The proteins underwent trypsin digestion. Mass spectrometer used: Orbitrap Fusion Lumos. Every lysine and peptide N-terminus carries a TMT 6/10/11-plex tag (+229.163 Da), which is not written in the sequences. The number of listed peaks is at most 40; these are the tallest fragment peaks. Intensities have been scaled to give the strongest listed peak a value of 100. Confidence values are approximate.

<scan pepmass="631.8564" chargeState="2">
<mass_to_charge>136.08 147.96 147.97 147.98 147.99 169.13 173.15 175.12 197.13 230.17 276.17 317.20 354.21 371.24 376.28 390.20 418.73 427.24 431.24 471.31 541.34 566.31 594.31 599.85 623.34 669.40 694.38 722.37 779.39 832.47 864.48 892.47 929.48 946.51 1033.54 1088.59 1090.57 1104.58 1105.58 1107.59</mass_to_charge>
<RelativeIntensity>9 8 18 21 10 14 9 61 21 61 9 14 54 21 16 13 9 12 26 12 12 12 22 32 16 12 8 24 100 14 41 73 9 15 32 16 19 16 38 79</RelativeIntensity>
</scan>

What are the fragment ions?
mz,ion
175.12,y1 +R
371.24,y3 +PV
541.34,y5 +GL
669.40,y6 +Q
832.47,y7 +Y
946.51,y8 +N
317.20,b1 +S
431.24,b2 +N
594.31,b3 +Y
722.37,b4 +Q
779.39,b5 +G
892.47,b6 +L
1088.59,b8 +PV
354.21,y3-NH3
929.48,y8-NH3
566.31,a3
694.38,a4
864.48,a6
623.34,precursor-NH3++
169.13,internal PV-CO
197.13,internal PV
136.08,imm(Y)
230.17,cleaved tag

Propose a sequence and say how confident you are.
- SNYQGLPVR (99%)